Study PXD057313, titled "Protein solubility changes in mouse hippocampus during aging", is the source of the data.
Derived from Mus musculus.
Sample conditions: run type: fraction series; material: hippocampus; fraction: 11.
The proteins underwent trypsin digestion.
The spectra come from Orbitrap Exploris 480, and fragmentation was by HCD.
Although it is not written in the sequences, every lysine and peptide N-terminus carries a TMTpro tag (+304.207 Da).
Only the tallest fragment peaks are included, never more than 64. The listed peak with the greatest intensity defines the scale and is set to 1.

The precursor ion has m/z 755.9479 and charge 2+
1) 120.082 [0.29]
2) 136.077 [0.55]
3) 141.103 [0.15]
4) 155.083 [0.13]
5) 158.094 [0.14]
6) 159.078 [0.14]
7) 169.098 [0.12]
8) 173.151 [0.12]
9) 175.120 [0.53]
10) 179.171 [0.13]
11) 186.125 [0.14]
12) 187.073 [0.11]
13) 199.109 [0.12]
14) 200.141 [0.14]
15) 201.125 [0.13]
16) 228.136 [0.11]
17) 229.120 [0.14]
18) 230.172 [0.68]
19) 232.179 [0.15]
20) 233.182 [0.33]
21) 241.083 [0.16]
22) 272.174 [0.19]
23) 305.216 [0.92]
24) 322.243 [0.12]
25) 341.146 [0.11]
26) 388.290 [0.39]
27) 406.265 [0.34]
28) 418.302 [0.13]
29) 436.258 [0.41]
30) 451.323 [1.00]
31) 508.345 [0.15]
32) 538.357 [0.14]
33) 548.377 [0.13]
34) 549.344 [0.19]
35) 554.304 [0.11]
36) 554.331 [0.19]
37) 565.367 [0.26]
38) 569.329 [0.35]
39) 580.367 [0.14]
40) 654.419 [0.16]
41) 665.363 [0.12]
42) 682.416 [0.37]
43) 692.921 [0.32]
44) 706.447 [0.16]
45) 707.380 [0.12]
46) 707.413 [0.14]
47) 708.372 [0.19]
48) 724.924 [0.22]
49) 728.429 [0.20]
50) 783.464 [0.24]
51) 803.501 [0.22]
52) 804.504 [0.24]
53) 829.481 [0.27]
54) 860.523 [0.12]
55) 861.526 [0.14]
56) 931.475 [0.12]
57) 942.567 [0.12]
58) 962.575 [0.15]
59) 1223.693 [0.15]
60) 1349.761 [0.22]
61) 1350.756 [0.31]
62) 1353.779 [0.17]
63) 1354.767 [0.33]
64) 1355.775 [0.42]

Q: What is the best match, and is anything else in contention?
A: {"TYITYNK": "98%"}

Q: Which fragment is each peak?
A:
imm(Y) 136.077
whole tag 305.216
b1 406.265
y1 451.323
y2 565.367
b2 569.329
a3 654.419
b3 682.416
y3 728.429
b4 783.464
y4 829.481
y5 942.567